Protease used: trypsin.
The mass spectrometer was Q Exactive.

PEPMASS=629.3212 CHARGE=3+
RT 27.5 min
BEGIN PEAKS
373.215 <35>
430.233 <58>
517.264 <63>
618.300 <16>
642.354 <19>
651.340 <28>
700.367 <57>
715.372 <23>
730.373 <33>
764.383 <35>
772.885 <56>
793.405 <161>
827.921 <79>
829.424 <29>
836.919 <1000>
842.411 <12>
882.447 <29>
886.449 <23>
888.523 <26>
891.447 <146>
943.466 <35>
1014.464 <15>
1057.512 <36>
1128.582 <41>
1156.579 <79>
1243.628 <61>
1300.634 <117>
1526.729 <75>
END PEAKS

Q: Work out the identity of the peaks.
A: 373.22 (y3), 430.23 (y4), 517.26 (y5), 730.37 (y7), 700.37 (y12²⁺), 793.41 (y14²⁺), 836.92 (y15²⁺), 886.45 (y16²⁺), 1156.58 (b10), 1014.46 (y9-NH3), 827.92 (y15-H2O²⁺), 1128.58 (a10)

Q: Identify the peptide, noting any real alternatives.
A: NVSGEVIRWN[Deamidated]NVSGPEK, probability 95%

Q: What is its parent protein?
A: At1g63610 (F24D7.19, Q9CAC8), residues 195 to 211 (not unique: other genes encoding it, 3).

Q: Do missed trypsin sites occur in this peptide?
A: The count is 1, after R8.

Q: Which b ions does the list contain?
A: b10.